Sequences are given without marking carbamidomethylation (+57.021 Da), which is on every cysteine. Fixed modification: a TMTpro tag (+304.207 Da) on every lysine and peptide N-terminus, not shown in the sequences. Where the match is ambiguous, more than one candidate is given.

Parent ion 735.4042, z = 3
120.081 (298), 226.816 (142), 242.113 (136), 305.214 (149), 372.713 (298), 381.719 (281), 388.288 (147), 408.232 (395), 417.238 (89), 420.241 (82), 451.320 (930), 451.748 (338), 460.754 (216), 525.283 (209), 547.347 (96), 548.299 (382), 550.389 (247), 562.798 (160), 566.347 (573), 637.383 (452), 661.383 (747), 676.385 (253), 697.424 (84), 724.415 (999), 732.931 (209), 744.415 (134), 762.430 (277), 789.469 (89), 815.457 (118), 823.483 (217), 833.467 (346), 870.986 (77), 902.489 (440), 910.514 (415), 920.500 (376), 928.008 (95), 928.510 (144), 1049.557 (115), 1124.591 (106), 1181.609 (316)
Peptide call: DGAITASFGGISVSADK (near certain)
PTMs: only the fixed ones | Formula: C84[13C]14H160N20[15N]4O32 | Theoretical neutral mass: 2203.1982 Da | Precursor mass error: -3.3 ppm | Explained intensity: 67% | Backbone bonds with an ion: 14 of 16 | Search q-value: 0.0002 | Species: Bdellovibrio bacteriovorus
Fragment matches:
120.081 imm(F)
305.214 cleaved tag
420.241 b1
451.320 y1
548.299 b3
566.347 y2
637.383 y3
661.383 b4
724.415 y4
744.415 b5-H2O
762.430 b5
815.457 b6-H2O
823.483 y5
833.467 b6
902.489 b7-H2O
910.514 y6
920.500 b7
1049.557 b8-H2O
1124.591 b9
1181.609 b10

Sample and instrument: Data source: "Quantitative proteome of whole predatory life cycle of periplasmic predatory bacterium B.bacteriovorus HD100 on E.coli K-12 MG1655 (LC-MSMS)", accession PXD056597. Sample origin: Bdellovibrio bacteriovorus HD100. Proteins were digested with trypsin. Mass spectrometer used: Orbitrap Fusion Lumos.